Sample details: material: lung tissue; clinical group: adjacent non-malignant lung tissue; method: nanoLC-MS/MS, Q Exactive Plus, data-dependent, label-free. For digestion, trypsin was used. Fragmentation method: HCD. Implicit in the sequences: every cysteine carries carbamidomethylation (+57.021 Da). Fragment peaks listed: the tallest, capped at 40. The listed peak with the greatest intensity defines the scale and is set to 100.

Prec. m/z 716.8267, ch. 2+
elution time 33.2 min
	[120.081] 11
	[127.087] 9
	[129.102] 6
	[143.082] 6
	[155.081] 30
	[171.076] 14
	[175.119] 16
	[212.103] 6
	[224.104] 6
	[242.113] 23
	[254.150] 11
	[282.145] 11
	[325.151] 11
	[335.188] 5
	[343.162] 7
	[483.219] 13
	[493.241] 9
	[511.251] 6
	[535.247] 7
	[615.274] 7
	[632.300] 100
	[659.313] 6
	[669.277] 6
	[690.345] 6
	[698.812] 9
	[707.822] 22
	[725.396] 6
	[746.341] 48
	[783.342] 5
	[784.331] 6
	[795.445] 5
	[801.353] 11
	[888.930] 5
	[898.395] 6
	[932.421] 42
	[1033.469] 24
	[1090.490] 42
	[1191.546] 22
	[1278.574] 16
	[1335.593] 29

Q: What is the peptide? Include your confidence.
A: PGSTGTWNPGSSER
Confidence: very high, 99%

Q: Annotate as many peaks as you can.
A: y6 at 632.300; y7 at 746.341; y10 at 1090.490; y8 at 932.421; b2 at 155.081; y13 at 1335.593; y9 at 1033.469; b3 at 242.113; precursor-H2O++ at 707.822; y11 at 1191.546; y12 at 1278.574; y1 at 175.119; b6-H2O at 483.219; b4-H2O at 325.151; b8 at 801.353; a2 at 127.087; b4 at 343.162; y6-NH3 at 615.274; y5 at 535.247; b3-H2O at 224.104; internal-NP at 212.103; b8-NH3 at 784.331; b8-H2O at 783.342

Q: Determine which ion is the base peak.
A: What appears at m/z 632.300 is y6, namely the last 6 residues (PGSSER), charge 1+.

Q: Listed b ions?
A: b2, b3, b4 and b8.

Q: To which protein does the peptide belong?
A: Fibrinogen alpha chain (FGA, P02671), residues 354 to 367.